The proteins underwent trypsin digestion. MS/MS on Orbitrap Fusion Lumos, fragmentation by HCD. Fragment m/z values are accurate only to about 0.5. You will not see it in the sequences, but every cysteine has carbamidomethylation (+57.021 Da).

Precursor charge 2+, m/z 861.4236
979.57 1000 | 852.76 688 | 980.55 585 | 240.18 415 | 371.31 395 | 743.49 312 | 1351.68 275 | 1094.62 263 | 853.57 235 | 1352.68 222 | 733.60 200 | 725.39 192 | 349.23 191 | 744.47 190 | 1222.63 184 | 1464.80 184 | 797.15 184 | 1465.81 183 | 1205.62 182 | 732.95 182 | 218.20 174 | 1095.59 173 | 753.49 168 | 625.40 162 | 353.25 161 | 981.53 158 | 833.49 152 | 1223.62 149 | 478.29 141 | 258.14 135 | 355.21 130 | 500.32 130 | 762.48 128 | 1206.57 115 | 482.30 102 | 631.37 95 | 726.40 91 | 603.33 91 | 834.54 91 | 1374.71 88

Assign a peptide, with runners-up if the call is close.
- EKLEQDPEKFEMAK, 99%

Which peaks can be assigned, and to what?
y_2 (218.20), b_2-H2O (240.18), b_2 (258.14), y_3 (349.23), b_3-H2O (353.25), b_3 (371.31), y_4 (478.29), b_4-H2O (482.30), b_4 (500.32), y_5 (625.40), b_6-H2O (725.39), y_12²⁺ (732.95), b_6 (743.49), b_6 13C (744.47), y_6 (753.49), y_13²⁺ (797.15), prec-H2O²⁺ (852.76), y_8 (979.57), y_8 13C (980.55), y_9 (1094.62), y_9 13C (1095.59), y_10-NH3 (1205.62), y_10-NH3 13C (1206.57), y_10 (1222.63), y_10 13C (1223.62), y_11 (1351.68), y_11 13C (1352.68), y_12 (1464.80), y_12 13C (1465.81)